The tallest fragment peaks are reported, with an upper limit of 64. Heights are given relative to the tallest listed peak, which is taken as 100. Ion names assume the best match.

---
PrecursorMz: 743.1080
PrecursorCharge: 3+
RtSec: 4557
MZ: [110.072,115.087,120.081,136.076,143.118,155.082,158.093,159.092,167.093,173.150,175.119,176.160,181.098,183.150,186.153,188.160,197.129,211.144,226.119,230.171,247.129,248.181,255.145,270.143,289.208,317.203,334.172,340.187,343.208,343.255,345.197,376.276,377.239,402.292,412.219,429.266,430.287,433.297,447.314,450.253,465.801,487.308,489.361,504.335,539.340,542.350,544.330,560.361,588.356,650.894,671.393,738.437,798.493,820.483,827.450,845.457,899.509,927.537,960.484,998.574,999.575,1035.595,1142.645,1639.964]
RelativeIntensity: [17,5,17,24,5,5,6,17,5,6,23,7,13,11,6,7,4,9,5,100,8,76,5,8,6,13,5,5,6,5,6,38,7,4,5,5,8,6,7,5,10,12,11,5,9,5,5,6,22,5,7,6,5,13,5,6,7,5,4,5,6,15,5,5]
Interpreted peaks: 230.17 whole tag; 289.21 a1; 317.20 b1; 340.19 internal-PIE; 376.28 y1; 402.29 a2; 430.29 b2; 465.80 y6²⁺; 487.31 b3; 489.36 y2; 560.36 a4; 588.36 b4; 650.89 y10²⁺; 798.49 b6; 820.48 y13²⁺; 927.54 b7; 998.57 b8; 999.58 b8 13C; 1639.96 y13
Leading candidate: [+229.1629]-SLGTPIEAVAEGVRELK[+229.1629]
Estimated confidence: 99%
Mods: a TMT 6/10/11-plex tag on the N-terminus and a TMT 6/10/11-plex tag on K17; Chemical formula: C93[13C]8H173N23[15N]2O30; Precursor mass error: +1.5 ppm; Bond coverage: 10 of 16; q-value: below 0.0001; Measured neutral mass: 2226.302 Da

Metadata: The sample is from Synechococcus elongatus PCC 7942 = FACHB-805. Recorded for this sample: strain: PCC 7942. Proteolytic enzyme: trypsin. The mass spectrometer used for acquisition was Q Exactive HF.